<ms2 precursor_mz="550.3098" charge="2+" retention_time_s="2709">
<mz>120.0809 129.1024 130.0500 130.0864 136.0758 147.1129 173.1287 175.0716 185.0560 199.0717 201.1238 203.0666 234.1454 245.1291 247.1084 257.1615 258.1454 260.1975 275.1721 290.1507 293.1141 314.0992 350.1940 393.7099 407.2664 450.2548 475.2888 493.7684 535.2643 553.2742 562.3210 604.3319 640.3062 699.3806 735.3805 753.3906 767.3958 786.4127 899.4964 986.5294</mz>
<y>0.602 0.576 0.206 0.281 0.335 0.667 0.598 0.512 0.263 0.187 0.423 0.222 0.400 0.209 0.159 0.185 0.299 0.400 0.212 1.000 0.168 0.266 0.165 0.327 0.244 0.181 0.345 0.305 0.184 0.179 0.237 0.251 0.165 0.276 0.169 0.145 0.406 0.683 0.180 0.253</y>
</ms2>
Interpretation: ISISHNTISK
Match probability: 0.99
Not ruled out: none
Modifications: none
Elemental formula: C47H82N14O16
Precursor mass error: +1.6 ppm
Intensity explained: 46%
Protein: ATPase (HMPREF0397_1994, D5RFK9)
Organism: Fusobacterium nucleatum
Precursor neutral mass: 1098.605 Da
Peaks accounted for:
y7: 786.4127
y1: 147.1129
a2: 173.1287
y1-H2O: 129.1024
b2: 201.1238
y2: 234.1454
y7^2: 393.7099
y9^2: 493.7684
y1-NH3: 130.0864
y6: 699.3806
y9: 986.5294
y5: 562.3210
y8^2: 450.2548
y8: 899.4964
b7-H2O: 735.3805
y6^2: 350.1940
b7: 753.3906

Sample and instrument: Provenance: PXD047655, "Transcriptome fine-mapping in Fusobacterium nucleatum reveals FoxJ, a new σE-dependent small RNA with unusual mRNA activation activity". The sample under study is from Fusobacterium nucleatum subsp. nucleatum ATCC 23726. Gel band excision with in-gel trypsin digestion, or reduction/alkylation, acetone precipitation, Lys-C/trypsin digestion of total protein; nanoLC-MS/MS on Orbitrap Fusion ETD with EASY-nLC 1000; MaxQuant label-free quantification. Sample conditions: strain: ATCC 23726; material: cells; genome: NZ_CP028109.1. Cleavage enzyme: trypsin. MS2 spectra: HCD, acquired on Orbitrap Fusion.